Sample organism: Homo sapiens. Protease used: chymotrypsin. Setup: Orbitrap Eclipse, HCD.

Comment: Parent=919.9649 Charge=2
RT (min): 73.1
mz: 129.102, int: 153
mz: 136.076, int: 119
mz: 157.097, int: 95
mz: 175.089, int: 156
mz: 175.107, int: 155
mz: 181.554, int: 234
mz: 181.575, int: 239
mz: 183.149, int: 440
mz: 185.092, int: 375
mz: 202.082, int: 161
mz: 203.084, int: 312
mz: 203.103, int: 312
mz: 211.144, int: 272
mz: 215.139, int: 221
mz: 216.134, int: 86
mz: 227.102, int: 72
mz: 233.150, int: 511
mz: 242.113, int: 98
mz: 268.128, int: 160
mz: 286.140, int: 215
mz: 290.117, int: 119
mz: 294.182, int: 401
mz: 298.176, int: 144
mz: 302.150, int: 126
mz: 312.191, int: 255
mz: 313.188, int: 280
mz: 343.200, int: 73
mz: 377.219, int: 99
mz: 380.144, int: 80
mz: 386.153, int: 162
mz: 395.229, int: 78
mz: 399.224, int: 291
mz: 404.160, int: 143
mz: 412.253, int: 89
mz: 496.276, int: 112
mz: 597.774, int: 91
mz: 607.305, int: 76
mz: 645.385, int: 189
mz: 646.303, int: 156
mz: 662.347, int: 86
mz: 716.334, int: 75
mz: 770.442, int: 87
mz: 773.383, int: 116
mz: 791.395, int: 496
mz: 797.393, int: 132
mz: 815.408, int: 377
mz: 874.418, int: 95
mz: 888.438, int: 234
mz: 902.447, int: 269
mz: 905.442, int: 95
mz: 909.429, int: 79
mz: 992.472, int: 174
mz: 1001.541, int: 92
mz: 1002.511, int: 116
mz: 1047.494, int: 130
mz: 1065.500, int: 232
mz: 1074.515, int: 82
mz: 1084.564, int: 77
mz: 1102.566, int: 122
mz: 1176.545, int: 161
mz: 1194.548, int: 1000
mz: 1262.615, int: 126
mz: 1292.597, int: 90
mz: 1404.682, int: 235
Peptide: MASNPSKVSYEPITTTL, tentative; alternatively MSANPSKVSYEPITTTL, speculative; alternatively M(+15.99)AANPSKVSYEPITTTL, speculative
Fragment assignments for the first candidate:
| m/z | ion |
|---|---|
| 1194.548 | b11 |
| 233.150 | y2 |
| 294.182 | internal PIT-H2O |
| 815.408 | b8 |
| 203.084 | b2 |
| 313.188 | internal PSK |
| 902.447 | b9 |
| 312.191 | internal PIT |
| 1404.682 | b13 |
| 1065.500 | b10 |
| 215.139 | y2-H2O |
| 645.385 | y6 |
| 386.153 | b4-H2O |
| 1176.545 | b11-H2O |
| 175.089 | a2 |
| 646.303 | b12²⁺ |
| 404.160 | b4 |
| 797.393 | b8-H2O |
| 1047.494 | b10-H2O |
| 290.117 | b3 |
| 136.076 | imm. Y |
| 597.774 | b11²⁺ |
| 412.253 | internal PSKV |
| 662.347 | internal PSKVSY |
| 380.144 | internal SYE |
| 716.334 | b7 |